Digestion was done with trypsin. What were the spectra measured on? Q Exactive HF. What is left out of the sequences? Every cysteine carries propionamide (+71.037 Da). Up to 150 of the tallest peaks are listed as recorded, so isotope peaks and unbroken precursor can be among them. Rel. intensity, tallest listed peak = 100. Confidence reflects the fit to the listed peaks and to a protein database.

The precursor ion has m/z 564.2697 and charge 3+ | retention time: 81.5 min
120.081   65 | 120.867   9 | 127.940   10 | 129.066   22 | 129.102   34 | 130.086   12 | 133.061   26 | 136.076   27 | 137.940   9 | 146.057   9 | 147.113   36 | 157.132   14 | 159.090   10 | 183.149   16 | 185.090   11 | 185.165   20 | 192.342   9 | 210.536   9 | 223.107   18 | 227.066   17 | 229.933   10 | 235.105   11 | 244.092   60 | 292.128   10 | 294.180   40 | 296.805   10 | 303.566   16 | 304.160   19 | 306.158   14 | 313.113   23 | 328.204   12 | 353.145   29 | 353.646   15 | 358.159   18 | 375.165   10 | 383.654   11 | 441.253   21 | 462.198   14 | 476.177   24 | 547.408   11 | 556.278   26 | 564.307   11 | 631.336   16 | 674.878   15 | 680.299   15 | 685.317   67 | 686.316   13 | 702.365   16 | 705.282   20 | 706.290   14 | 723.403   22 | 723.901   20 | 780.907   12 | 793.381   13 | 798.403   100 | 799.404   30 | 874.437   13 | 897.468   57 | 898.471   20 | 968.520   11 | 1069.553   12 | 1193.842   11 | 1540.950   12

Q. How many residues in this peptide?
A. It contains 14 residues.

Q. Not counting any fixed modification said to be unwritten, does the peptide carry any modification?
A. None.

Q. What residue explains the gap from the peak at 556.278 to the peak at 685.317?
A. Measured gap 129.039 versus residue mass 129.043: a match to glutamate (E).

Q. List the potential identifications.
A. DQSYQTAVLEDFFK
Confidence: 99%

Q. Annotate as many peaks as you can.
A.
- 120.081: imm(F)
- 129.102: y1-H2O
- 130.086: y1-NH3
- 136.076: imm(Y)
- 147.113: y1
- 227.066: b2-NH3
- 244.092: b2
- 292.128: internal-YQ
- 294.180: y2
- 313.113: b3-H2O
- 358.159: internal-LED
- 441.253: y3
- 476.177: b4-H2O
- 556.278: y4
- 685.317: y5
- 686.316: y5 13C
- 705.282: b6-H2O
- 706.290: b6-H2O 13C
- 798.403: y6
- 799.404: y6 13C
- 897.468: y7
- 898.471: y7 13C
- 1069.553: y9

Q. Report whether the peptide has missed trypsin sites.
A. None.